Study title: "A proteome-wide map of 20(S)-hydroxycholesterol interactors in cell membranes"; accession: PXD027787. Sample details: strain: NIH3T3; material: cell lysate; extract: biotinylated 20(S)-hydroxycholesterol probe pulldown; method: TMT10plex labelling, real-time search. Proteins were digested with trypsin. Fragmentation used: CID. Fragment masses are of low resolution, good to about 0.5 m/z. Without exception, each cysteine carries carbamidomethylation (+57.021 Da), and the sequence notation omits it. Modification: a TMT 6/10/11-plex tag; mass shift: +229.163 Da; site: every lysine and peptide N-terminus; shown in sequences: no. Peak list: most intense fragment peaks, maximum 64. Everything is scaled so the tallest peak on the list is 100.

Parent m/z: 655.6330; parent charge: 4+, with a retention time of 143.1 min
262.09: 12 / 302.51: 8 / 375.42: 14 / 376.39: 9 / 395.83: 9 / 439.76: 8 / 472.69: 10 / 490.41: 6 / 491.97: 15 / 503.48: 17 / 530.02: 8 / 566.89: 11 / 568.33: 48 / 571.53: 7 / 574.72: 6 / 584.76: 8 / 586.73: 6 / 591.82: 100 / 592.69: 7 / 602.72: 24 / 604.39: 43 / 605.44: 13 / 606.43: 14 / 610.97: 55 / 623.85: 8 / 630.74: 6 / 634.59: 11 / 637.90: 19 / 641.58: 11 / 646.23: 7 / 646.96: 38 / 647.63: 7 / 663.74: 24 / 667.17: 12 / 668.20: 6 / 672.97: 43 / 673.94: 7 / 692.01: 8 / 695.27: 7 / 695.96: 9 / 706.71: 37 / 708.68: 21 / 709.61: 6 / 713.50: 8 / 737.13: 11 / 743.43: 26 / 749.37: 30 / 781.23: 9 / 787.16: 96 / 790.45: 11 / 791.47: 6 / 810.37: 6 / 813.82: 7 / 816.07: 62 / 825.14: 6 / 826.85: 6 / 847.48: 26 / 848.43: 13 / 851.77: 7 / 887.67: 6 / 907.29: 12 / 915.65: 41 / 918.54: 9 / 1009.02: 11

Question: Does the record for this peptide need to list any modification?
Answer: None to report.

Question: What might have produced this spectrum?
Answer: HKVPVIALVGNDAGWTQISR (99%)

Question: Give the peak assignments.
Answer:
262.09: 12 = y2 / 302.51: 8 = none / 375.42: 14 = y3 / 376.39: 9 = none / 395.83: 9 = y6++ / 439.76: 8 = none / 472.69: 10 = none / 490.41: 6 = none / 491.97: 15 = b10+++ / 503.48: 17 = y4 / 530.02: 8 = none / 566.89: 11 = b6++ / 568.33: 48 = b12+++ / 571.53: 7 = none / 574.72: 6 = none / 584.76: 8 = none / 586.73: 6 = none / 591.82: 100 = b13+++ / 592.69: 7 = none / 602.72: 24 = b7++ or y11++ / 604.39: 43 = y5 / 605.44: 13 = y5 isotope / 606.43: 14 = none / 610.97: 55 = b14+++ / 623.85: 8 = none / 630.74: 6 = none / 634.59: 11 = none / 637.90: 19 = none / 641.58: 11 = none / 646.23: 7 = none / 646.96: 38 = none / 647.63: 7 = none / 663.74: 24 = none / 667.17: 12 = none / 668.20: 6 = none / 672.97: 43 = b15+++ / 673.94: 7 = none / 692.01: 8 = none / 695.27: 7 = none / 695.96: 9 = none / 706.71: 37 = b16+++ or b2-H2O / 708.68: 21 = none / 709.61: 6 = none / 713.50: 8 = none / 737.13: 11 = b10++ / 743.43: 26 = none / 749.37: 30 = b17+++ / 781.23: 9 = none / 787.16: 96 = b18+++ / 790.45: 11 = y6 / 791.47: 6 = y6 isotope / 810.37: 6 = none / 813.82: 7 = none / 816.07: 62 = b19+++ / 825.14: 6 = none / 826.85: 6 = none / 847.48: 26 = y7 / 848.43: 13 = y7 isotope / 851.77: 7 = b12++ / 887.67: 6 = none / 907.29: 12 = none / 915.65: 41 = b14++ / 918.54: 9 = y8 / 1009.02: 11 = b15++

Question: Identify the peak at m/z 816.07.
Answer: What appears at m/z 816.07 is b19+++, namely the first 19 residues (HKVPVIALVGNDAGWTQIS), charge 3+.